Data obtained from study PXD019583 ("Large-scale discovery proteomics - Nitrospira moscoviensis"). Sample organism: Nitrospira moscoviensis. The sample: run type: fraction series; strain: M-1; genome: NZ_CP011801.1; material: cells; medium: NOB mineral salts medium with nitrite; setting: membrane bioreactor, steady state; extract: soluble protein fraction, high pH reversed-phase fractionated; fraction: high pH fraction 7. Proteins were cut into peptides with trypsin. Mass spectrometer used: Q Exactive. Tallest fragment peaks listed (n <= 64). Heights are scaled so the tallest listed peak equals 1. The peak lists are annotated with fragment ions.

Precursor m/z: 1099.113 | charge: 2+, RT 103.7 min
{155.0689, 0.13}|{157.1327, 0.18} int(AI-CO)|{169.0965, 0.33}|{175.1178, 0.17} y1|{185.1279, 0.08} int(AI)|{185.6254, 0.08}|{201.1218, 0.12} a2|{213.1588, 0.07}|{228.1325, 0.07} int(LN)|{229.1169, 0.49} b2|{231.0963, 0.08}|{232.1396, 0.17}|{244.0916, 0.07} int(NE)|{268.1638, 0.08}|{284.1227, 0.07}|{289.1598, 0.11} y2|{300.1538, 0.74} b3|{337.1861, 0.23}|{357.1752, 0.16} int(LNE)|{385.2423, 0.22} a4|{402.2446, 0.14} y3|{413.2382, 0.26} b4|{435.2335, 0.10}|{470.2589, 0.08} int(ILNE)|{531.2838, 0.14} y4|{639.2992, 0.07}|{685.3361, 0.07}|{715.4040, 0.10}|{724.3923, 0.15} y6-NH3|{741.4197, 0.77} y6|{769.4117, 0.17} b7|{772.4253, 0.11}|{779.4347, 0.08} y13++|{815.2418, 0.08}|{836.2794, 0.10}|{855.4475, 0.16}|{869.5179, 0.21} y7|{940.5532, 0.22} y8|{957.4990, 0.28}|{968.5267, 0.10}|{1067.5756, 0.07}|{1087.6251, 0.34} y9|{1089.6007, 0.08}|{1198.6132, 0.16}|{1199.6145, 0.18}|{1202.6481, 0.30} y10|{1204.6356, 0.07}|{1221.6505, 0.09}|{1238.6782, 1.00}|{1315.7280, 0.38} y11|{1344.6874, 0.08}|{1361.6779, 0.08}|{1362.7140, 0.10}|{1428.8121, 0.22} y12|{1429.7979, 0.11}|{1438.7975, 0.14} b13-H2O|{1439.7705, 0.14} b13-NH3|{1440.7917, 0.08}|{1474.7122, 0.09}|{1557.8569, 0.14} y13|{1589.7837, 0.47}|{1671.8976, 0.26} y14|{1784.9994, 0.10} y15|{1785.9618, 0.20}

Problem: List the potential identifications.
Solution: VEAILNEILDFAKPLELNR
Estimated confidence: 99%
Other contenders: none

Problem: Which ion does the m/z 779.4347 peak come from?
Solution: Ion: y13++. m/z: 779.4347. Corresponds to the last 13 residues (EILDFAKPLELNR), charge 2+.